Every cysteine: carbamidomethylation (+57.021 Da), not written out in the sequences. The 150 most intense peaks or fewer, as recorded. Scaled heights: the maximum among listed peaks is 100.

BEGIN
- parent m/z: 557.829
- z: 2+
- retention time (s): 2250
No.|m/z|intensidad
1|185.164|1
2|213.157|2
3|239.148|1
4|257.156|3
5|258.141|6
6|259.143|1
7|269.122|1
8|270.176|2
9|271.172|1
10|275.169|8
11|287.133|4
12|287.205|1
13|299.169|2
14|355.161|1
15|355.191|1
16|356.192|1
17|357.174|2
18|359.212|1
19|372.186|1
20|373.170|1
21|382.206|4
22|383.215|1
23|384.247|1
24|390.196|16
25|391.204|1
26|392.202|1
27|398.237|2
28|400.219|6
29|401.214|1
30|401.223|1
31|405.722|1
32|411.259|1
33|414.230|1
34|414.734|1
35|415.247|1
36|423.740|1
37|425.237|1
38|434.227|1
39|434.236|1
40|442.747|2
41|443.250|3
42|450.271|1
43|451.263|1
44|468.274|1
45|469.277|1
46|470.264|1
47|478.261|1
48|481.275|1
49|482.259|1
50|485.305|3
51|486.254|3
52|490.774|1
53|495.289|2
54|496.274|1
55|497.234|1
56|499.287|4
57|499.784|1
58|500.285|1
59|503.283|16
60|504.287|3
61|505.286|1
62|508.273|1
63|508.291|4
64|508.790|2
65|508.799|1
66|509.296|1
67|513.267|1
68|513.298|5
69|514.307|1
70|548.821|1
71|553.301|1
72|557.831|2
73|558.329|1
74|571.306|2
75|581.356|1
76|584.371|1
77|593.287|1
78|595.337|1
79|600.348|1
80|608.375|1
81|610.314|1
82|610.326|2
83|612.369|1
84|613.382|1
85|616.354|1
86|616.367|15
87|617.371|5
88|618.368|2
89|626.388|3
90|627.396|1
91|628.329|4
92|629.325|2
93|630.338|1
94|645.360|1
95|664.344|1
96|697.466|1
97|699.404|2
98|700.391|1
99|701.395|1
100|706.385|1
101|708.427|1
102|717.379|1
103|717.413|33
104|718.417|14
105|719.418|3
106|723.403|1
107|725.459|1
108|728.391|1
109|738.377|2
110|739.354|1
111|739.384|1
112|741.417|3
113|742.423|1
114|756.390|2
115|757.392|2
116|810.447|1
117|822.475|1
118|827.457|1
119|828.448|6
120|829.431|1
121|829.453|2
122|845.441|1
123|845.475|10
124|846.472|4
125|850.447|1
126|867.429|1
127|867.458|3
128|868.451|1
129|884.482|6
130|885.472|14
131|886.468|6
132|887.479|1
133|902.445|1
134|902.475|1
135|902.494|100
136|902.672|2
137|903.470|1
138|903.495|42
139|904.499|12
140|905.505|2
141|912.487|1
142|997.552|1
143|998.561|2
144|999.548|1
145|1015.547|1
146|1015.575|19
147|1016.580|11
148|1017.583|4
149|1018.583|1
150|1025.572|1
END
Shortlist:
  VLGQTLLDQK (secure)
Chemical formula: C49H87N13O16
Theoretical neutral mass: 1113.6394 Da
Matched intensity: 81%
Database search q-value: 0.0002
Source protein: Chromosome partition protein Smc (NEF87_004941, A0ABY6HYP9)
Protein's organism: Candidatus Lokiarchaeum
Residues the ladder does not order: Q9-K10
Peaks accounted for:
185.164,a2+
213.157,b2+
258.141,y2-NH3+
259.143,y2-NH3+ isotope
269.122,int GQT-H2O
270.176,b3+
275.169,y2+
287.133,int GQT
299.169,int LGQ
357.174,int LDQ
359.212,y6++
372.186,y3-H2O+
373.170,y3-NH3+
390.196,y3+
398.237,b4+
400.219,int LGQT
401.223,int LGQT isotope
414.230,y7-H2O++
414.734,y7-H2O++ isotope
442.747,y8-H2O++
443.250,int TLLD
481.275,b5-H2O+
482.259,b5-NH3+
486.254,y4-NH3+
499.287,b5+
503.283,y4+
504.287,y4+ isotope
505.286,y4+ 2nd isotope
508.291,y9++
508.790,y9++ isotope
509.296,y9++ 2nd isotope
548.821,precursor-H2O++
584.371,a6+
595.337,b6-NH3+
612.369,b6+
616.367,y5+
617.371,y5+ isotope
699.404,y6-H2O+
700.391,y6-NH3+
701.395,y6-NH3+ isotope
708.427,b7-NH3+
717.413,y6+
718.417,y6+ isotope
719.418,y6+ 2nd isotope
725.459,b7+
822.475,b8-H2O+
827.457,y7-H2O+
828.448,y7-NH3+
829.453,y7-NH3+ isotope
845.475,y7+
846.472,y7+ isotope
884.482,y8-H2O+
885.472,y8-NH3+
886.468,y8-NH3+ isotope
902.494,y8+
903.495,y8+ isotope
904.499,y8+ 2nd isotope
905.505,y8+ 3rd isotope
997.552,y9-H2O+
998.561,y9-NH3+
1015.575,y9+
1016.580,y9+ isotope
1017.583,y9+ 2nd isotope
1018.583,y9+ 3rd isotope

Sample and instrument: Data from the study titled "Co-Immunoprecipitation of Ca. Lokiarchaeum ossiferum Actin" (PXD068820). Species of origin: Candidatus Lokiarchaeum ossiferum. Sample conditions: material: formaldehyde-crosslinked cell lysate; treatment: anti-Lokiactin antibody pull-down; extract: immunoprecipitation, on-bead digest. enzyme=trypsin. Note that the instrument was timsTOF HT.